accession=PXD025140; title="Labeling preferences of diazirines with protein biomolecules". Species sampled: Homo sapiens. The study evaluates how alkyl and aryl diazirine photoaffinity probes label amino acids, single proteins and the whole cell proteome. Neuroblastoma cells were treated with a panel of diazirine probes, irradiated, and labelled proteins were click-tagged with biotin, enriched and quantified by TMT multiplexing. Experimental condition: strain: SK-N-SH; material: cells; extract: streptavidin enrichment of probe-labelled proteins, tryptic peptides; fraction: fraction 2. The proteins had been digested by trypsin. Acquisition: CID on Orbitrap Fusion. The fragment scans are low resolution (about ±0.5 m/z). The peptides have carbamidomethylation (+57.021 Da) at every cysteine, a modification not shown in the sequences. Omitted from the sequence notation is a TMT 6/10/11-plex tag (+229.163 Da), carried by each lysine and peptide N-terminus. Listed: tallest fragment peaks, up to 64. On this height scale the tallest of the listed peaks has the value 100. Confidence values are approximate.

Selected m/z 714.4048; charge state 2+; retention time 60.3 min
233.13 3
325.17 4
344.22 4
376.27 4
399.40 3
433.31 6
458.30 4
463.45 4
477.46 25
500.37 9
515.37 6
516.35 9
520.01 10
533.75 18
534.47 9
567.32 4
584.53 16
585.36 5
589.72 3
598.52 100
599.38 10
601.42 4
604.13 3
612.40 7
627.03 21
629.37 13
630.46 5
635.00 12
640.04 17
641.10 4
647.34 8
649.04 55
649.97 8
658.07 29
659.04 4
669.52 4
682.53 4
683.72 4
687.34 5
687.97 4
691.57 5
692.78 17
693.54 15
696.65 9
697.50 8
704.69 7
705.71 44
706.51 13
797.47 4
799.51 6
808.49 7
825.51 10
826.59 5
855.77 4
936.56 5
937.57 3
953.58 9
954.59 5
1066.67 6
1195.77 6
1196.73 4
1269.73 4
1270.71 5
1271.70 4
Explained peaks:
  233.13 y2
  477.46 b6++
  500.37 b2
  533.75 b7++ or y9-H2O++
  598.52 b8++
  601.42 a3
  612.40 b3-NH3
  629.37 b3
  630.46 b3 isotope
  649.04 b9++
  705.71 precursor-H2O++
  797.47 a5
  799.51 y7
  808.49 b5-NH3
  825.51 b5
  826.59 b5 isotope
  936.56 b6-NH3
  937.57 b6-NH3 isotope
  953.58 b6
  954.59 b6 isotope
  1195.77 b8
  1196.73 b8 isotope
ID: NREPVQLETL
Assignment confidence: confident
Modified residues: only the fixed ones; Chemical formula: C59[13C]4H107N16[15N]O20; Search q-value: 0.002; Protein: Small nuclear ribonucleoprotein Sm D1 (SNRPD1, P62314); Species: Homo sapiens; Measured neutral mass: 1426.795 Da; Peptide ends: one end was not made by the enzyme